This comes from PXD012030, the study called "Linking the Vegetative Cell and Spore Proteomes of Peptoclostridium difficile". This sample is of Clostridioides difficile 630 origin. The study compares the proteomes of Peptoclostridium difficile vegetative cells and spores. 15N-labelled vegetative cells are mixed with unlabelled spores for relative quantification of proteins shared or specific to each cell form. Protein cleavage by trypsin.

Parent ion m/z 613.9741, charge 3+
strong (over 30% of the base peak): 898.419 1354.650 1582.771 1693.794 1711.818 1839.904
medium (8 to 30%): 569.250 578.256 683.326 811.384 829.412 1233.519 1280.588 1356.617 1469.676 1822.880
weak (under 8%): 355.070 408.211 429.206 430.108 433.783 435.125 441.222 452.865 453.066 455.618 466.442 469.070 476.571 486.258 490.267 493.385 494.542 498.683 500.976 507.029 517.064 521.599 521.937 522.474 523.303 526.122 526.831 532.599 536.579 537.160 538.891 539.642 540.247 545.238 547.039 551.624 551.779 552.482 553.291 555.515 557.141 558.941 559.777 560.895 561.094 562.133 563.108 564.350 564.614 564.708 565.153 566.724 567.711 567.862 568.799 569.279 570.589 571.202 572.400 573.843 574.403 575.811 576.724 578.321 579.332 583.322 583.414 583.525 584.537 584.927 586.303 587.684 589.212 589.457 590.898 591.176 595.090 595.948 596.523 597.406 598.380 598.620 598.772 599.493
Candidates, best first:
1) KEIDTQNISQNQEHR (high)
Modifications: none | Calculated monoisotopic mass: 1838.8871 Da | Precursor error: +7.3 ppm | Backbone bonds with an ion: 10 of 14 | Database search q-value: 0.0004 | Source protein: Transcription termination factor Rho (rho, Q180Y6) | Protein positions: 96-110 | Measured neutral mass: 1838.900 Da | Residues the ladder does not order: T5-N7, E13-R15
Identified fragments: 441.222 is y3; 486.258 is b4; 569.279 is y4; 683.326 is y5; 811.384 is y6; 829.412 is b7; 898.419 is y7; 1354.650 is y11; 1469.676 is y12; 1582.771 is y13; 1693.794 is y14-H2O; 1711.818 is y14; 1839.904 is precursor